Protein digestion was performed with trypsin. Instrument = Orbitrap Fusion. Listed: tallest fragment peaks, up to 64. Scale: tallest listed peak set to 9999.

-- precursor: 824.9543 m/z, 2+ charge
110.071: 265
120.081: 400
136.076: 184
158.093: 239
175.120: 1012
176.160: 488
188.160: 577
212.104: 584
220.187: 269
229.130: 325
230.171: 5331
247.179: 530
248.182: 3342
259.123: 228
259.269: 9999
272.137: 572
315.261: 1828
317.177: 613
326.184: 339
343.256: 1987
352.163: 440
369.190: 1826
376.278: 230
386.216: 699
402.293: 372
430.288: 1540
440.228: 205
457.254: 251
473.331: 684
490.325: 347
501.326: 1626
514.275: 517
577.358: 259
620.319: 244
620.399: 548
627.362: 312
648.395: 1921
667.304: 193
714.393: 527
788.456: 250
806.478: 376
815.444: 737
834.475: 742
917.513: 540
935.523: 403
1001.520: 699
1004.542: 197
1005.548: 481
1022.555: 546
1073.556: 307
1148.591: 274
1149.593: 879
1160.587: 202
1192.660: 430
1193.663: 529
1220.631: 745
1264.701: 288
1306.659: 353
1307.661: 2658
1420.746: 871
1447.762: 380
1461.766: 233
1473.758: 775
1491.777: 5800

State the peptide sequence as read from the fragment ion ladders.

For the precursor at m/z 824.9543 in charge state 2+, the neutral mass is 1647.894 Da.

The y-ion series, read from the C-terminus, with a start of 19.018 (water plus a proton):
y1 175.120: +156.102 = R
y3 386.216: +211.096 = a gap that may be N + P (this step gives no order)
y4 457.254: +71.038 = A
y5 514.275: +57.021 = G
y6 627.362: +113.087 = L/I
y7 714.393: +87.031 = S
y8 815.444: +101.051 = T
y9 1001.520: +186.076 = W
y10 1148.591: +147.071 = F
y12 1306.659: +158.068 = a gap that may be A + S, or G + T (this step gives no order)
Difference between MH+ and the last y ion: 342.24 = L/I with the terminal +229.16

Series: b; read from: N-terminus; start: a proton (1.007):
b1 343.256: +342.249 = L/I with the terminal +229.16
b2 430.288: +87.032 = S
b3 501.326: +71.038 = A
b4 648.395: +147.069 = F
b5 834.475: +186.080 = W
b6 935.523: +101.048 = T
b7 1022.555: +87.032 = S
b9 1192.660: +170.105 = a gap that may be A + V, or G + L/I (this step gives no order)

From these steps alone: [+229.1629]-LSAFWTSLGA[gap 211.096]R. Read L as L or I.

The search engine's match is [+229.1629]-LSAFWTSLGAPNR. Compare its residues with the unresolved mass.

The gap of 211.096 is PN, calculated 211.096.
The peptide's calculated mass is 1647.894 Da.

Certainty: confident
Fragment annotation: 175.120 (y1), 386.216 (y3), 457.254 (y4), 514.275 (y5), 627.362 (y6), 714.393 (y7), 815.444 (y8), 1001.520 (y9), 1148.591 (y10), 1306.659 (y12), 343.256 (b1), 430.288 (b2), 501.326 (b3), 648.395 (b4), 834.475 (b5), 935.523 (b6), 1022.555 (b7), 1192.660 (b9), 158.093 (y1-17), 272.137 (y2-17), 369.190 (y3-17), 440.228 (y4-17), 917.513 (b6-18), 1004.542 (b7-18), 315.261 (a1), 402.293 (a2), 473.331 (a3), 620.399 (a4), 806.478 (a5), 120.081 (immonium F), 230.171 (whole tag), 1193.663 (b9 iso1)